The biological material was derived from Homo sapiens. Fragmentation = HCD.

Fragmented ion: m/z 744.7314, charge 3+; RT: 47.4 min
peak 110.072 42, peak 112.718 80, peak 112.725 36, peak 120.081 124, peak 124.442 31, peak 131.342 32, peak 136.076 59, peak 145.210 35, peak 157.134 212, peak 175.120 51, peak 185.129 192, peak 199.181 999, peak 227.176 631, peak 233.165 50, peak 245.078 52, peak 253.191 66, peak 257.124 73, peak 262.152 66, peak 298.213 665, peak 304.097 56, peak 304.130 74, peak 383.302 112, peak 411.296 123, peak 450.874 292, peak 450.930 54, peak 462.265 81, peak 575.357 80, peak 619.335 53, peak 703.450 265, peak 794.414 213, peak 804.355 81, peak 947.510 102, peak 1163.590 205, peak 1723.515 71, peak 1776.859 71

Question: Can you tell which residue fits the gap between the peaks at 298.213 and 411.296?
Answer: A residue mass of 113.084, that of leucine or isoleucine (L/I), matches the observed gap of 113.083.

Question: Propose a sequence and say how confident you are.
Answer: IIAILGMDELSEEDKLTVSR
Probability correct: 0.99
Close rivals: n/a

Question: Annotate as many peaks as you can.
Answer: IA-CO internal 157.134 | y_1 175.120 | IA internal 185.129 | a_2 199.181 | b_2 227.176 | DE internal 245.078 | y_2 262.152 | b_3 298.213 | GMD internal 304.097 | a_4 383.302 | b_4 411.296 | y_4 462.265 | y_5 575.357 | y_6 703.450 | y_8 947.510 | y_10 1163.590

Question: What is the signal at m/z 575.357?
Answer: Peak m/z 575.357 -> y_5: the last 5 residues (LTVSR), charge 1+.

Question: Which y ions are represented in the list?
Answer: y1, y2, y4, y5, y6, y8 and y10.

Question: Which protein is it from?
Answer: ATP synthase F(1) complex subunit beta, mitochondrial (ATP5F1B, P06576), residues 437 to 456.